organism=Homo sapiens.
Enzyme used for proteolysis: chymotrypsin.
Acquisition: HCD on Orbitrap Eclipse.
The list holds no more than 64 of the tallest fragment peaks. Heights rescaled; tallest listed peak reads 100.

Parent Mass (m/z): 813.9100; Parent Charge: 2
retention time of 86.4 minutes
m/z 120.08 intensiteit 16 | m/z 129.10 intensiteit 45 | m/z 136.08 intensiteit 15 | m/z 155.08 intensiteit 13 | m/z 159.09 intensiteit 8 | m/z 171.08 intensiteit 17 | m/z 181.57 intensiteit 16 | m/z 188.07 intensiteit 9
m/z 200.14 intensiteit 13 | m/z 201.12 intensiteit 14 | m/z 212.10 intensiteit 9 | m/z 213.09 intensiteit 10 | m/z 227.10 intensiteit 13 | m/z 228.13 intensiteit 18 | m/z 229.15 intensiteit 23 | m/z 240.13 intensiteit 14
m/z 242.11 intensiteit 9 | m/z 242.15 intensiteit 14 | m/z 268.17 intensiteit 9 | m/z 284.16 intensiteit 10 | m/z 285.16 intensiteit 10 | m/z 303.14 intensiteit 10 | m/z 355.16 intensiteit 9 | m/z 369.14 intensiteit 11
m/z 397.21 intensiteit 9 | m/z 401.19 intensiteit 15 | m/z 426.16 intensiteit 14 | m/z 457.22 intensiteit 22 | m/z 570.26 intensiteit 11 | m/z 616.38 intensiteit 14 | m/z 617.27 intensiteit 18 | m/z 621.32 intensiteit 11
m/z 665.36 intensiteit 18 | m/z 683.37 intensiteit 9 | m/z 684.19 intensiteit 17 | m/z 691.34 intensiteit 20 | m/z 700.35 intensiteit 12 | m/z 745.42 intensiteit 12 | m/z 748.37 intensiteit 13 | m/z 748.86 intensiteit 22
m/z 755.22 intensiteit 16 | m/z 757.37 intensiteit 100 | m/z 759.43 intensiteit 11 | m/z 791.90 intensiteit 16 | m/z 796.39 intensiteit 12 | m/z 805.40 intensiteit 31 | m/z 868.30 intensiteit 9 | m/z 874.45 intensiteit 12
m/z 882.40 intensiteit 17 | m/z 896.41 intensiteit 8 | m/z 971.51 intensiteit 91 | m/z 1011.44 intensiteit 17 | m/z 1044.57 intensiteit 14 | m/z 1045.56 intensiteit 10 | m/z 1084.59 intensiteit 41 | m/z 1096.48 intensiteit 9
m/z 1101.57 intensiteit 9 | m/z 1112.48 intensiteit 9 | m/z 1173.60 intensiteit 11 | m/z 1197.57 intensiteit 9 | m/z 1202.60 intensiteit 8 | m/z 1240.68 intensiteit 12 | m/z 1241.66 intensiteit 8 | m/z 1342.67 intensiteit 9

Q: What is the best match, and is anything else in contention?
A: (pyro)-QGEREGLEETLRNL
Match confidence: confident, 99%
Close rivals: none found

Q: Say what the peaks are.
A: {"228.13": "y2-H2O", "616.38": "y5", "665.36": "y11(2+)", "691.34": "b12(2+)", "745.42": "y6", "748.37": "b13(2+)", "805.40": "prec-NH3(2+)", "874.45": "y7", "882.40": "b8", "1011.44": "b9", "1044.57": "y9", "1112.48": "b10", "1173.60": "y10"}

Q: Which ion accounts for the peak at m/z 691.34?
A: That peak, m/z 691.34, is b12(2+): the first 12 residues (QGEREGLEETLR), charge 2+.